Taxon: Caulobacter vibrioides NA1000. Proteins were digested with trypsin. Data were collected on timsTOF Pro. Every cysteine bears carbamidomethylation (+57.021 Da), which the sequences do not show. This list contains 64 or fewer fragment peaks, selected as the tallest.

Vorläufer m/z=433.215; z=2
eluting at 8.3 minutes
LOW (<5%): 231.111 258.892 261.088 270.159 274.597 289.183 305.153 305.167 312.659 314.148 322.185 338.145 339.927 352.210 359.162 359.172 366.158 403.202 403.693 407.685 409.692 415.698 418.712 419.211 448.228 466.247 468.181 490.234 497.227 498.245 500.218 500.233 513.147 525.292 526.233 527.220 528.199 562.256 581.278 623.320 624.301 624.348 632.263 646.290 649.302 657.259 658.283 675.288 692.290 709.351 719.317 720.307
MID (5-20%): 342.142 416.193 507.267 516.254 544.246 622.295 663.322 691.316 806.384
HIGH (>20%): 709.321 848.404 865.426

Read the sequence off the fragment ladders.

The neutral mass of the precursor (m/z 433.215, 2+) is 864.415 Da.

In the y series, reading runs from the C-terminus and begins at water plus a proton (19.018):
y2 322.185: +303.167 = a gap that fits F + R (order open)
y4 507.267: +185.082 = a gap that fits A + N, or G + Q (order open)
y5 622.295: +115.028 = D
y6 709.321: +87.026 = S
Last y -> MH+ (whole peptide): 156.10 = R

b-ion ladder, read starting at the N-terminus, from a single proton (1.007):
b(n) 359.172: +358.165 = a gap, not read here
b(n) 416.193: +57.021 = G
b(n) 544.246: +128.053 = Q
b(n) 691.316: +147.070 = F
Delta mass, final b ion to full peptide (MH+ minus water): 156.10 = R

RSDGQFR matches; calculated mass 864.420 Da.

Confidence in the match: 0.99
Peak assignments: [(322.185, "y2 +FR"), (507.267, "y4 +GQ"), (622.295, "y5 +D"), (709.321, "y6 +S"), (359.172, "b3 +RSD"), (416.193, "b4 +G"), (544.246, "b5 +Q"), (691.316, "b6 +F"), (305.167, "y2-NH3"), (490.234, "y4-NH3"), (692.290, "y6-NH3"), (342.142, "b3-NH3"), (526.233, "b5-H2O"), (527.220, "b5-NH3"), (516.254, "a5"), (663.322, "a6"), (865.426, "p")]